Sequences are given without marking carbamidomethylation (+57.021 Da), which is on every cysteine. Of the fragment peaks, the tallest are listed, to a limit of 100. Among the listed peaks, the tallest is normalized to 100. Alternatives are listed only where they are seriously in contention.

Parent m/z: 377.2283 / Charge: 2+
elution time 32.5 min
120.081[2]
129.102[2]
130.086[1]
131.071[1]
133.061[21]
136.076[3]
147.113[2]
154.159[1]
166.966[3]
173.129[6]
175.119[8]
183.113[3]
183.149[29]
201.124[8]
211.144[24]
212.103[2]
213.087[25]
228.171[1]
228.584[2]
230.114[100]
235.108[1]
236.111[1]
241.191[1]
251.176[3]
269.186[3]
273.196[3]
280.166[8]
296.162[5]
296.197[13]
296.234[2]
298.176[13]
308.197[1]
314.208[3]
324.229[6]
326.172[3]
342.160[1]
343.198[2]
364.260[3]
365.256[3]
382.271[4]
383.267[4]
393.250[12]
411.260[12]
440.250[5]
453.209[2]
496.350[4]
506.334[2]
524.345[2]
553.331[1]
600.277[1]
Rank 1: ISLPLPN (very high)
Mods: none | Elemental formula: C35H60N8O10 | Mass error: -1.6 ppm | Bond coverage: 5 of 6 | Cleavage: one end was not made by the enzyme | Residues the ladder does not order: I1-S2
Fragment matches:
ion	m/z
y1	133.061
a2	173.129
b2-H2O	183.113
LP-CO internal	183.149
b2	201.124
LP internal	211.144
y2-H2O	212.103
y2-NH3	213.087
y2	230.114
SLP-H2O internal	280.166
b3-H2O	296.197
SLP internal	298.176
PLP internal	308.197
b3	314.208
LPL internal	324.229
y3-NH3	326.172
y3	343.198
a4	383.267
b4-H2O	393.250
b4	411.260
y4	440.250
a5	496.350
b5-H2O	506.334
b5	524.345
y5	553.331

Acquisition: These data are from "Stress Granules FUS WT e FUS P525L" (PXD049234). Origin (species): Homo sapiens. Proteolysis: trypsin. The measurements used Orbitrap Exploris 480 as the mass spectrometer and HCD for fragmentation.